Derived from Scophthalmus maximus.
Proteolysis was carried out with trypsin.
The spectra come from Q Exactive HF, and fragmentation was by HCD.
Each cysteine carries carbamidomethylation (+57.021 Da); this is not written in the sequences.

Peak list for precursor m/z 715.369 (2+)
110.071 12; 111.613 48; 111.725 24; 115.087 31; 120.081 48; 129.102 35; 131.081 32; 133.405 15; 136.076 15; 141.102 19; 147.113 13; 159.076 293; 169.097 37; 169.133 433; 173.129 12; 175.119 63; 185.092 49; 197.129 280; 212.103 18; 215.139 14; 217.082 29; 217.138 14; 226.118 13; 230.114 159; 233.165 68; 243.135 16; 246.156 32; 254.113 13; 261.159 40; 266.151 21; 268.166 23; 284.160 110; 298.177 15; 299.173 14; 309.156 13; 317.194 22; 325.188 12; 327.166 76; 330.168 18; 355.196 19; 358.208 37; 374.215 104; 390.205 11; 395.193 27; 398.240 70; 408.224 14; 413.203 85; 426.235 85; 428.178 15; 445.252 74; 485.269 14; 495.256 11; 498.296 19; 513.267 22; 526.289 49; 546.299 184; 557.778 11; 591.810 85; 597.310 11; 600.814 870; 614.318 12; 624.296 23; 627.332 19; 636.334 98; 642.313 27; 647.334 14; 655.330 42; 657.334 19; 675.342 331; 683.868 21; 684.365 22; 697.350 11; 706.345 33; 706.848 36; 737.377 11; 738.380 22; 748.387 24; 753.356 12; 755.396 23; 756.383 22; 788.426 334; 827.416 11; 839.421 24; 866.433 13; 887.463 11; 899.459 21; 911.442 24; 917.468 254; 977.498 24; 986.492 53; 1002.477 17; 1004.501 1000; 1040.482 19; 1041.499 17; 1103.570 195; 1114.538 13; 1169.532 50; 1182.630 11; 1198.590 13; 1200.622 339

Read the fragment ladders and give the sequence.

A precursor at m/z 715.369 with charge 2+ means a neutral mass of 1428.723 Da.

y ladder, read from the C-terminal end, beginning with water plus a proton (19.018):
y1 175.119: +156.101 = R
y2 246.156: +71.037 = A
y3 317.194: +71.038 = A
y4 374.215: +57.021 = G
y5 445.252: +71.037 = A
y6 546.299: +101.047 = T
y7 675.342: +129.043 = E
y8 788.426: +113.084 = L/I
y9 917.468: +129.042 = E
y10 1004.501: +87.033 = S
y11 1103.570: +99.069 = V
y12 1200.622: +97.052 = P
Delta mass, final y ion to intact peptide (MH+): 229.11 = tentatively Q + T, order unknown

Stepping through the b ions from the N-terminus, beginning from a proton (1.007):
b2 159.076: +158.069 = tentatively A + S, or G + T, order unknown
b3 230.114: +71.038 = A
b4 327.166: +97.052 = P
b5 426.235: +99.069 = V
b6 513.267: +87.032 = S
b7 642.313: +129.046 = E
b8 755.396: +113.083 = L/I

Result: <158.069>APVSELETAGAAR, incomplete where a mass is shown. Any L could be I.

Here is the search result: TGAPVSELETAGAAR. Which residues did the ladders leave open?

TG accounts for the 158.069 gap (calc. 158.069).
Whole peptide: calculated 1428.721 Da, measured 1428.723.

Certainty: 99%
Marked peaks:
ion	m/z
a2	131.081
internal AP-CO	141.102
b2	159.076
internal AP	169.097
internal PV-CO	169.133
y1	175.119
internal PV	197.129
b3-H2O	212.103
internal EL-CO	215.139
internal SE	217.082
internal GAP	226.118
b3	230.114
internal EL	243.135
y2	246.156
internal PVS-H2O	266.151
internal APV	268.166
internal PVS	284.160
a4	299.173
b4-H2O	309.156
y3	317.194
internal GAPV	325.188
b4	327.166
internal SEL	330.168
internal APVS	355.196
y4	374.215
a5	398.240
b5-H2O	408.224
internal PVSE	413.203
b5	426.235
y5	445.252
a6	485.269
b6-H2O	495.256
b6	513.267
internal PVSEL	526.289
y6	546.299
y12-H2O++	591.810
y12++	600.814
a7	614.318
b7-H2O	624.296
y13-H2O++	627.332
y13++	636.334
b7	642.313
internal PVSELE	655.330
y7-H2O	657.334
y7	675.342
precursor-NH3++	706.848
b8-H2O	737.377
b8	755.396
y8	788.426
b9-H2O	866.433
y9-H2O	899.459
y9	917.468
y10-H2O	986.492
y10	1004.501
y11	1103.570
y12	1200.622
Probable second peptide in the scan: FLEEYTSTTPNK, 2+, precursor 715.34. Ions: y1 147.113, b2 261.159, y3 358.208, b3 390.205, y6 647.334, y7 748.387, y8 911.442, b10 1169.532